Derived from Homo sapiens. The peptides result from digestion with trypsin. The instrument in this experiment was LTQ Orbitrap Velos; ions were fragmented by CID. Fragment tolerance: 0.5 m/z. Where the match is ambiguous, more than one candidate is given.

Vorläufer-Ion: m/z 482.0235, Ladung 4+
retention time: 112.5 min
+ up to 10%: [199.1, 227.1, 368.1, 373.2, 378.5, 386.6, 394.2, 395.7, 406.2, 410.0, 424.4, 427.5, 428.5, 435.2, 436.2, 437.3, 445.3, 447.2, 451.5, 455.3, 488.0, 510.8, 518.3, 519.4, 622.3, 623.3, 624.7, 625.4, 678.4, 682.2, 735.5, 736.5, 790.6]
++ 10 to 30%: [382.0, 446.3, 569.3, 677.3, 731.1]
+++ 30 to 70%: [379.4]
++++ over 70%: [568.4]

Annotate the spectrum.
568.4 -> y9²⁺, 379.4 -> y9³⁺, 731.1 -> y12²⁺, 677.3 -> b7, 624.7 -> y10²⁺, 790.6 -> b8, 395.7 -> b8²⁺, 394.2 -> b4, 678.4 -> b7+i, 518.3 -> y4

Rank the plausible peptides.
1. SK[+8.0142]GLAPDLPEDLYHLIK[+8.0142] (0.99)

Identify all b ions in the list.
b4, b7 and b8.

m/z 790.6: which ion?
m/z 790.6 corresponds to b8, i.e. the first 8 residues (SKGLAPDL), charge 1+.

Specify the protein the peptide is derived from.
Small ribosomal subunit protein uS15 (RPS13, P62277), residues 77 to 93.

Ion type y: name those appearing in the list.
y4, y9, y10 and y12.